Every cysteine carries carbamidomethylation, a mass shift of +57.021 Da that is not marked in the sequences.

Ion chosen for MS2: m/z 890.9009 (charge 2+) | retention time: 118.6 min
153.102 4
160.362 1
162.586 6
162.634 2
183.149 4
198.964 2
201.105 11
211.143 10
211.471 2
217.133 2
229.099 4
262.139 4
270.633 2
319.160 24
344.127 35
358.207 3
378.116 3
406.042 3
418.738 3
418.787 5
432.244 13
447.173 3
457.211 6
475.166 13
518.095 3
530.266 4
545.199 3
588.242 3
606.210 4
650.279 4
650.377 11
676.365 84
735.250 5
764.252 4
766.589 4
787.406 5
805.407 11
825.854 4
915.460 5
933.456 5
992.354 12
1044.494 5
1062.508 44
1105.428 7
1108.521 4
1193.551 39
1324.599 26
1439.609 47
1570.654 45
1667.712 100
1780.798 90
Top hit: IPMDMMEQEPFLGDK
How sure: 0.99
Other possibilities: none in contention
PTMs: none; Chemical formula: C77H121N17O25S3; Mass error: -0.5 ppm; Matched intensity: 86%; Bonds covered: 11 of 14; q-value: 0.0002; Order not fixed by the main ion series: E7-Q8, P10-F11, D14-K15
Explained peaks: {"183.149": "a2", "201.105": "internal PM-CO", "211.143": "b2", "229.099": "internal PM", "262.139": "y2", "319.160": "y3", "344.127": "internal PMD", "378.116": "internal MDM", "432.244": "y4", "457.211": "b4", "475.166": "internal PMDM", "606.210": "internal PMDMM", "676.365": "y6", "735.250": "internal PMDMME", "805.407": "y7", "915.460": "y8-H2O", "1044.494": "y9-H2O", "1062.508": "y9", "1105.428": "b9", "1193.551": "y10", "1324.599": "y11", "1439.609": "y12", "1570.654": "y13", "1667.712": "y14", "1780.798": "prec"}

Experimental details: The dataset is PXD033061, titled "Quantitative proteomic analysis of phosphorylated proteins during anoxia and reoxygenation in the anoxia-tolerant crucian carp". The sample under study is from Carassius carassius. Conditions of this sample: material: brain; extract: phosphopeptides (TiO2 enrichment). The digest was prepared with trypsin. Instrument used: Q Exactive.